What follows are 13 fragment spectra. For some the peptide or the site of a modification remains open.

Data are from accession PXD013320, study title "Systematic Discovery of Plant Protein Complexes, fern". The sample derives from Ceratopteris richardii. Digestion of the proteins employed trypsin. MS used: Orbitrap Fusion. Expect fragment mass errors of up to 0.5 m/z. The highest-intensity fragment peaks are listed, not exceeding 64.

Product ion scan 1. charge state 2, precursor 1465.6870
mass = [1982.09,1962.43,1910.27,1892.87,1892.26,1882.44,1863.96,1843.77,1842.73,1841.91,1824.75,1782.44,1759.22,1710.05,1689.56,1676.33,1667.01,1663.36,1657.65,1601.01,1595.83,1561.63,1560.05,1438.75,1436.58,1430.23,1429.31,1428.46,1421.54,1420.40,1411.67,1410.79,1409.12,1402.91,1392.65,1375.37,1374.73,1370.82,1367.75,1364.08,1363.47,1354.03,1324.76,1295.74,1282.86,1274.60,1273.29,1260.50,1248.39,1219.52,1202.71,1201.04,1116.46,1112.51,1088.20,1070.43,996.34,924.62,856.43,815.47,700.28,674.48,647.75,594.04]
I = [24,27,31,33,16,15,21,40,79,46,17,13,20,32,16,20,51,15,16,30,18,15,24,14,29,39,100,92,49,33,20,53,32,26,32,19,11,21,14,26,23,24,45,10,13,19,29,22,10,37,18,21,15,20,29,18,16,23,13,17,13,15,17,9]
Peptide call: ALDIGEDTSSVPGQGQTADVNPNDSTVNK with an M+1 precursor
Chance of being right: 85%
Not ruled out: none of these [15%]
Modifications: none | Molecular formula: C119H193N35O51 | Calculated mass: 2928.3585 Da | Intensity explained: 21% | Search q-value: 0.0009
Annotation: y_12+ 1273.29, y_18+ 1841.91, y_28++ 1429.31, b_11+ 1088.20, b_19+ 1842.73, b_11-H2O+ or y_10-NH3+ 1070.43, b_19-H2O+ or y_18-NH3+ 1824.75, b_19+ M+1 1843.77

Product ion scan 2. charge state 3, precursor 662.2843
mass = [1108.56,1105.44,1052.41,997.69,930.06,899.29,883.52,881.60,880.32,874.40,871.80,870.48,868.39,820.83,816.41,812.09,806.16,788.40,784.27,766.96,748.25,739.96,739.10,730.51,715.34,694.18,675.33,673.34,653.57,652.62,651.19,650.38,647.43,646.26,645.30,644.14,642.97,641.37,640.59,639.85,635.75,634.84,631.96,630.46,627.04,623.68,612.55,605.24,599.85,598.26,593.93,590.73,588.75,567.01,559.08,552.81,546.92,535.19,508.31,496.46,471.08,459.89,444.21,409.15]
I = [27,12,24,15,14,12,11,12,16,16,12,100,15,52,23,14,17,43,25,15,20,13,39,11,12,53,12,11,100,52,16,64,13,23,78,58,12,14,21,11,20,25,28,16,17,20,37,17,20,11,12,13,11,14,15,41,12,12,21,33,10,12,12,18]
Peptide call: DVGHADHADADWWVSM[Oxidation]R with an M+1 precursor
Chance of being right: 65%
Not ruled out: none of these [35%]
Annotation: y_4+ 508.31, y_5+ 694.18, y_6+ 880.32, y_10++ 627.04, b_9++ 459.89, b_11++ 552.81, b_13++ 739.10, y_3+ or b_4+ 409.15, y_13++ or b_14++ 788.40

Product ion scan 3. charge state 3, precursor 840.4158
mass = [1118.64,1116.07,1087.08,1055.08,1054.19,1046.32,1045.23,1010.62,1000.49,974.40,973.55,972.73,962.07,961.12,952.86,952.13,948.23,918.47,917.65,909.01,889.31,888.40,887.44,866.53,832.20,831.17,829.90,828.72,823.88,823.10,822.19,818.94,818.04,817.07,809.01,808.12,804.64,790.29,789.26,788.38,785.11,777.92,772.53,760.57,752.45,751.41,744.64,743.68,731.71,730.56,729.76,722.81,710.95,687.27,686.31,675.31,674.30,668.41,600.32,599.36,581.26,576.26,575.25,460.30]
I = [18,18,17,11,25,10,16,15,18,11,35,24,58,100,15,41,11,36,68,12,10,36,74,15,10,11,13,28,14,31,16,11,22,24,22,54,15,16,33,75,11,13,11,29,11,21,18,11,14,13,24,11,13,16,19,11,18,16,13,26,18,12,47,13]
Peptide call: AVLESVSPTSQGDM[Oxidation]TLVNVDLGDR
Chance of being right: 99%
Modifications: oxidation on M14 | Molecular formula: C104H175N29O41S | Calculated mass: 2518.2221 Da | Mass error: +1.4 ppm | Intensity explained: 51% | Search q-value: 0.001
Annotation: y_4+ 460.30, y_5+ 575.25, y_6+ 674.30, y_7+ 788.38, y_8+ 887.44, y_9+ 1000.49, y_13++ 710.95, y_17++ 917.65, y_18++ 961.12, y_19++ 1010.62, y_20++ 1054.19, y_21++ 1118.64, b_6+ 599.36, b_7+ 686.31, b_15++ 760.57, b_16++ 817.07, b_21++ 1087.08, b_16-H2O++ 808.12, b_17++ or b_9-H2O+ 866.53, y_5+ M+1 576.26, b_6+ M+1 600.32, y_7+ M+1 789.26, y_8+ M+1 888.40

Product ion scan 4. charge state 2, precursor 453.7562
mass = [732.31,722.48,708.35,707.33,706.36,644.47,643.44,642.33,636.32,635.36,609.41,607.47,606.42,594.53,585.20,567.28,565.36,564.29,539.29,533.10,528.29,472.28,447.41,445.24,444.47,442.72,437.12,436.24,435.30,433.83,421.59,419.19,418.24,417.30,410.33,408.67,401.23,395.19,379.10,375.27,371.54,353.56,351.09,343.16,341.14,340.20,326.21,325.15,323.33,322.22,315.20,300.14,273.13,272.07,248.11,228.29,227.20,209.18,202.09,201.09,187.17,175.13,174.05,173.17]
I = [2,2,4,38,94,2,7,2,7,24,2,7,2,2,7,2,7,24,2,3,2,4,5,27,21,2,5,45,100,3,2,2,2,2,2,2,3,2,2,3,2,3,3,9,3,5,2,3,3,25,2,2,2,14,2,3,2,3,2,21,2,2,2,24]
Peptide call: SLAAEIFR
Chance of being right: 99%
Modifications: none | Molecular formula: C41H67N11O12 | Calculated mass: 905.4971 Da | Mass error: +0.9 ppm | Intensity explained: 66% | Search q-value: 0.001
Annotation: y_1+ 175.13, y_2+ 322.22, y_3+ 435.30, y_4+ 564.29, y_5+ 635.36, y_6+ 706.36, b_2+ 201.09, b_3+ 272.07, b_4+ 343.16, b_5+ 472.28, b_6+ 585.20, b_7+ 732.31, b_4-H2O+ 325.15, a_2+ 173.17, y_4+ M+1 565.36, y_5+ M+1 636.32, y_6+ M+1 707.33

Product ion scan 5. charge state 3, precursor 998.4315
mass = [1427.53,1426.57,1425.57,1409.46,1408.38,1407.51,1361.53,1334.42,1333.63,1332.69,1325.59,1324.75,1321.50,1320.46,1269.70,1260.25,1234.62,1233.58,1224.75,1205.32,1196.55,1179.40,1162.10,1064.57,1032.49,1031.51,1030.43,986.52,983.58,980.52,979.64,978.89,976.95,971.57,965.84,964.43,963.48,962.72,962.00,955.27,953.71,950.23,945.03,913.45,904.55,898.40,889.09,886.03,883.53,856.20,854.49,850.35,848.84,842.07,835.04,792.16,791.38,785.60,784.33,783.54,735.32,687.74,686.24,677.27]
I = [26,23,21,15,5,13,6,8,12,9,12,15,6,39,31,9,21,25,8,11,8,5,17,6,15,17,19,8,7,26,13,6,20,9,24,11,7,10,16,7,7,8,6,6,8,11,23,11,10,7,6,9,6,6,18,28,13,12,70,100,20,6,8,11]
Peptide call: YYQAGSSEM[Oxidation]YGATPPPQDENTMFHPR with an M+3 precursor
Chance of being right: 80%
Not ruled out: YYQAGSSEM[Oxidation]YGATPPPQDEN[Deamidated]TMFHPR with an M+2 precursor [5%]
A deamidated peptide is hard to tell from a heavier isotope of the unmodified one.
Annotation, assuming the first: y_11++ 686.24, y_13++ 783.54, y_16++ 898.40, y_17++ 979.64, y_24++ 1332.69, b_10+ 1196.55, b_13+ 1425.57, b_18++ 980.52, b_10-NH3+ 1179.40, y_24+++ or y_16-H2O++ 889.09, b_13+ M+1 1426.57

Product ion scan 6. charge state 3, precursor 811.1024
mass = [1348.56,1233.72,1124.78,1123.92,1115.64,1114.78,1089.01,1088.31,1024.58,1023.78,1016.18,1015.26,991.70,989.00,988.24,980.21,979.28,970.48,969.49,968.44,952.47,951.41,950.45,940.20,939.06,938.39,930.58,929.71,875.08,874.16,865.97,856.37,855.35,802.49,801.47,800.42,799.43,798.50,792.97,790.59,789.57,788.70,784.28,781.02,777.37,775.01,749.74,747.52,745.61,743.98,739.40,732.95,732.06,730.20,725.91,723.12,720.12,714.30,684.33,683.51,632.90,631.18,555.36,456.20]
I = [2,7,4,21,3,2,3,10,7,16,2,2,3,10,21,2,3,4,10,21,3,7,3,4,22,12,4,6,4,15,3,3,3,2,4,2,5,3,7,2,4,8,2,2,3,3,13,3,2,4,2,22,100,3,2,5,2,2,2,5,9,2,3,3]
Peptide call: AIAEAVENGLPTPRPPVDLDLDK with an M+1 precursor
Chance of being right: 98%
Modifications: none | Molecular formula: C107H176N28O36 | Calculated mass: 2429.2802 Da | Intensity explained: 57% | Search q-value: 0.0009
Annotation: y_12++ 683.51, y_13++ 732.06, y_14++ 788.70, y_16++ 874.16, y_17++ 938.39, y_18++ 988.24, y_19++ 1023.78, y_20++ 1088.31, y_21++ 1123.92, b_5+ 456.20, b_6+ 555.36, b_9+ 855.35, b_10+ 968.44, y_7-H2O+ 799.43, b_10-H2O+ 950.45, y_21+++ or b_15-H2O++ 749.74, b_10+ M+1 969.49

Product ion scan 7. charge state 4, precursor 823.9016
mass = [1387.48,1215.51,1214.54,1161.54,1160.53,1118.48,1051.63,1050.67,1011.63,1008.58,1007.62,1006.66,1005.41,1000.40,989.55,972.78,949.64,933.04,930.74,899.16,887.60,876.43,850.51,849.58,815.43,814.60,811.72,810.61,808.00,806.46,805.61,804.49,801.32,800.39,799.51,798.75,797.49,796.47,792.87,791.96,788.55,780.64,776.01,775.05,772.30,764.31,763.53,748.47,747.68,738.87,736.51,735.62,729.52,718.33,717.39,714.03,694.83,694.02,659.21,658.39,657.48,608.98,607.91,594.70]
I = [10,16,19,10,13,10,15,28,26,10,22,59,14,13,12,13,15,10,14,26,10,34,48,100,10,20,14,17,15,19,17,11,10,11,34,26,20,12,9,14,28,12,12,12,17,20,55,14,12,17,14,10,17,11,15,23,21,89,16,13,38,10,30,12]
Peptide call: NC[Carbamidomethyl]TQKPEWFSDTVTAVLVPSHMDSSQVVK with an M+2 precursor
Chance of being right: 98%
Modifications: carbamidomethylation on C2 | Molecular formula: C143H224N38O47S2 | Calculated mass: 3289.5747 Da | Intensity explained: 33% | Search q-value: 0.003
Annotation: y_11+ 1214.54, y_12++ 657.48, y_13++ 714.03, y_14++ 763.53, y_16++ 849.58, y_17++ 899.16, y_18++ 949.64, y_20++ 1050.67, b_6+ 729.52, b_13++ 797.49, b_16++ 933.04, b_17++ 989.55, y_27+++ or y_19++ 1006.66, y_11+ M+1 1215.51

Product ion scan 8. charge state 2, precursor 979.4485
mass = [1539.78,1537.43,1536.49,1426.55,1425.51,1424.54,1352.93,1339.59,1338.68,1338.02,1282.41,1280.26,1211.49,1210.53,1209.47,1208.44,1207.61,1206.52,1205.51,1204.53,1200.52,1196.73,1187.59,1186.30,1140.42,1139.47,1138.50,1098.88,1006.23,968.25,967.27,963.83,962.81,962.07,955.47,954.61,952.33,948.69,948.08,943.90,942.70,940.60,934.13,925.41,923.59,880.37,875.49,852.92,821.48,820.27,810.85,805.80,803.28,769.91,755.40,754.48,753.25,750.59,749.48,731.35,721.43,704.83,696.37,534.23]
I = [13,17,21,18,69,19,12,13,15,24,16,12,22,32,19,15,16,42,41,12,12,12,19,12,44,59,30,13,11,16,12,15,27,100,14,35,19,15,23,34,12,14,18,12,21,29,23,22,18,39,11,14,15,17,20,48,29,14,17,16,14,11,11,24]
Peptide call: DYAALSGAANGNVSN[Deamidated]ETFR
Chance of being right: 90%
Modifications: deamidation on N15 | Molecular formula: C82H124N24O32 | Calculated mass: 1956.8813 Da | Mass error: +0.6 ppm | Intensity explained: 20%
Annotation: y_6+ 754.48, y_8+ 967.27, y_10+ 1138.50, y_11+ 1209.47, y_14+ 1424.54, b_5+ 534.23, b_8+ 749.48, b_9+ 820.27, b_13+ 1204.53, b_8-H2O+ 731.35, b_13-NH3+ 1187.59, a_8+ 721.43, y_6+ M+1 755.40

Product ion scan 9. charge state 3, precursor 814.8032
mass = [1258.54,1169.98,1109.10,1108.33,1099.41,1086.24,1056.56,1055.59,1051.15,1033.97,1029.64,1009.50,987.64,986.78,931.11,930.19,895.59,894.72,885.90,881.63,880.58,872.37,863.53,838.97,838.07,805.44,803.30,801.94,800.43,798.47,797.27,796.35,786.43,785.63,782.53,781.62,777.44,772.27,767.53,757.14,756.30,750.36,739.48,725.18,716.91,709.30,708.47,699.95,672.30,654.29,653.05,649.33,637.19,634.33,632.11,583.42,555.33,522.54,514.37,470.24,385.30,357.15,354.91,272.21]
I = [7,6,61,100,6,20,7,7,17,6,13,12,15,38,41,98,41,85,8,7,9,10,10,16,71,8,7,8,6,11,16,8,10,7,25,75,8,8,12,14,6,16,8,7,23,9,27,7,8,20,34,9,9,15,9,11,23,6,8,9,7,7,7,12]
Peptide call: LLNELALLEQPYIKDDSLLIK with an M+1 precursor
Chance of being right: 99%
Modifications: none | Molecular formula: C113H189N25O34 | Calculated mass: 2440.3829 Da | Intensity explained: 55% | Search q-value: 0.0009
Annotation: y_7+ 803.30, y_11++ 653.05, y_12++ 716.91, y_13++ 781.62, y_14++ 838.07, y_15++ 894.72, y_16++ 930.19, y_17++ 986.78, y_18++ 1051.15, y_19++ 1108.33, b_4+ 470.24, b_5+ 583.42, b_7+ 767.53, b_8+ 880.58, b_9+ 1009.50, y_7-NH3+ 786.43, b_6-NH3+ 637.19, b_7-NH3+ 750.36, b_8-NH3+ 863.53, y_5-H2O+ or a_5+ 555.33, a_7+ or y_19+++ 739.48

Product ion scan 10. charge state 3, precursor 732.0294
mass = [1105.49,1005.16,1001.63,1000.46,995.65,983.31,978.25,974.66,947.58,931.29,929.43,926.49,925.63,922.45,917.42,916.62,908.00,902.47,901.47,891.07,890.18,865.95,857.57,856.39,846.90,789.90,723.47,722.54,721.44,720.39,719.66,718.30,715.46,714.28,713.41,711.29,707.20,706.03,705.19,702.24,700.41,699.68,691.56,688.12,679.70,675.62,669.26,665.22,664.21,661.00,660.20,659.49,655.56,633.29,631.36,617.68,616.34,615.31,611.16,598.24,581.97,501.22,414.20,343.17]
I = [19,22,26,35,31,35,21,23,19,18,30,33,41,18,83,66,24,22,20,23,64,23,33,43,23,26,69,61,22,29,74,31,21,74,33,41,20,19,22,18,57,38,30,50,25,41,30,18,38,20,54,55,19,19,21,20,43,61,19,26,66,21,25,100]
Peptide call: AIM[Oxidation]ISDAMETGTVQINSAPAR with an M+2 precursor
Chance of being right: 50%
Not ruled out: AIMISDAM[Oxidation]ETGTVQINSAPAR with an M+2 precursor [40%]
Too few site-determining ions to place the modification firmly.
Annotation, assuming the first: y_3+ 343.17, y_4+ 414.20, y_5+ 501.22, y_6+ 615.31, y_8+ 856.39, y_18++ 931.29, b_7+ 718.30, b_9+ 978.25, b_13++ 669.26, b_16++ 846.90, b_17++ 890.18, b_18++ 925.63, y_6-NH3+ 598.24, b_18-H2O++ 916.62

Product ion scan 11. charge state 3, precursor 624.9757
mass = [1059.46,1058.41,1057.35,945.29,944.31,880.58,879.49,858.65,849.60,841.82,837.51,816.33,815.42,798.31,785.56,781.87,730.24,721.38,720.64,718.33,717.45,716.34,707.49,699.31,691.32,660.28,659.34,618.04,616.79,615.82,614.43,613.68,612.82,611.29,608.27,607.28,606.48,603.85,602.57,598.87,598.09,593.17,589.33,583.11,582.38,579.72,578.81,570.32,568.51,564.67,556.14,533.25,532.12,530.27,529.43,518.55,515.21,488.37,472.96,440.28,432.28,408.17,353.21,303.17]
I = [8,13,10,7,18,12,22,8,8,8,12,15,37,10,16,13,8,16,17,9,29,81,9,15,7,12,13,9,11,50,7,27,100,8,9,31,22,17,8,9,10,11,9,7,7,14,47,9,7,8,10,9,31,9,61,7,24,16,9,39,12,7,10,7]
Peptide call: VMEHGENFIVGNLEQR with an M+1 precursor
Chance of being right: 99%
Modifications: none | Molecular formula: C80H126N24O26S | Calculated mass: 1870.8996 Da | Intensity explained: 39% | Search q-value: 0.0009
Annotation: y_2+ 303.17, y_3+ 432.28, y_5+ 659.34, y_6+ 716.34, y_7+ 815.42, y_7++ 408.17, b_8+ 944.31, b_8++ 472.96, b_9+ 1057.35, b_9++ 529.43, b_10++ 578.81, b_11++ 607.28, b_14++ 785.56, b_15++ 849.60, y_6-NH3+ 699.31, y_7-NH3+ 798.31, y_6+ M+1 717.45, y_7+ M+1 816.33, b_8+ M+1 945.29

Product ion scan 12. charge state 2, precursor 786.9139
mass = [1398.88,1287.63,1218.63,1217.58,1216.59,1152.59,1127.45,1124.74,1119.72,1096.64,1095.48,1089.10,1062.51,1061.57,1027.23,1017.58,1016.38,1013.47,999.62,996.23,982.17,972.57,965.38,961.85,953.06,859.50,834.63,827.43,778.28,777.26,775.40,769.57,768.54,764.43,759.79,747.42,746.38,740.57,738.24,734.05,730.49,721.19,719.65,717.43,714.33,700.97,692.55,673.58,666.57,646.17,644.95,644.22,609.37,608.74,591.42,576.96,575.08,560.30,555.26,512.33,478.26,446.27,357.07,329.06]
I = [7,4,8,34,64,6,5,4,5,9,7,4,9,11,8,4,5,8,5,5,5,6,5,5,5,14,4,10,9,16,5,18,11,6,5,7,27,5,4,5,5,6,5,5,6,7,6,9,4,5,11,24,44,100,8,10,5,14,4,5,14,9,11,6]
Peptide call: N[Deamidated]GLAPM[Oxidation]LLWNSIAR
Chance of being right: 95%
Modifications: deamidation on N1 and oxidation on M6 | Molecular formula: C70H113N19O20S | Calculated mass: 1571.8130 Da | Mass error: +0.2 ppm | Intensity explained: 50% | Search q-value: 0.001
Annotation: y_4+ 446.27, y_5+ 560.30, y_6+ 746.38, y_7+ 859.50, y_8+ 972.57, y_9+ 1119.72, y_10+ 1216.59, y_10++ 608.74, y_11+ 1287.63, y_11++ 644.22, y_12++ 700.97, b_4+ 357.07, b_7+ 714.33, b_8+ 827.43, b_9+ 1013.47, b_10+ 1127.45, y_6+ M+1 747.42, y_10+ M+1 1217.58

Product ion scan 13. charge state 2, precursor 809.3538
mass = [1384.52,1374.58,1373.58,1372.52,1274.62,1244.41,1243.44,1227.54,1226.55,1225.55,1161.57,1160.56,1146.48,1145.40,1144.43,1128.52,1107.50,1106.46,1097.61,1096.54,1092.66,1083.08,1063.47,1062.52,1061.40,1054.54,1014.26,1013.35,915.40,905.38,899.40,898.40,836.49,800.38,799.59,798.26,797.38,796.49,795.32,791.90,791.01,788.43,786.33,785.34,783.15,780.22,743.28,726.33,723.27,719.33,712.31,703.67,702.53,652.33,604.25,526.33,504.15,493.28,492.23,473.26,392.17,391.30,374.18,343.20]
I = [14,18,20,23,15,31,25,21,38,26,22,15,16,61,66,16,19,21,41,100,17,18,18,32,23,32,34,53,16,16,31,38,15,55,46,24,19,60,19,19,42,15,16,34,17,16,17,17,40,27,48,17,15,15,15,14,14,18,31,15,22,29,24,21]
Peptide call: MLEVMDWGEYESK with an M+1 precursor
Chance of being right: 99%
Modifications: none | Molecular formula: C71H105N15O24S2 | Calculated mass: 1615.6898 Da | Intensity explained: 33% | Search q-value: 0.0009
Annotation: y_4+ 526.33, y_6+ 712.31, y_7+ 898.40, y_8+ 1013.35, y_9+ 1144.43, y_10+ 1243.44, y_11+ 1372.52, y_12++ 743.28, b_3+ 374.18, b_4+ 473.26, b_5+ 604.25, b_6+ 719.33, b_7+ 905.38, y_10-H2O+ 1225.55, prec-H2O++ 799.59, y_8+ M+1 1014.26, y_9+ M+1 1145.40, y_11+ M+1 1373.58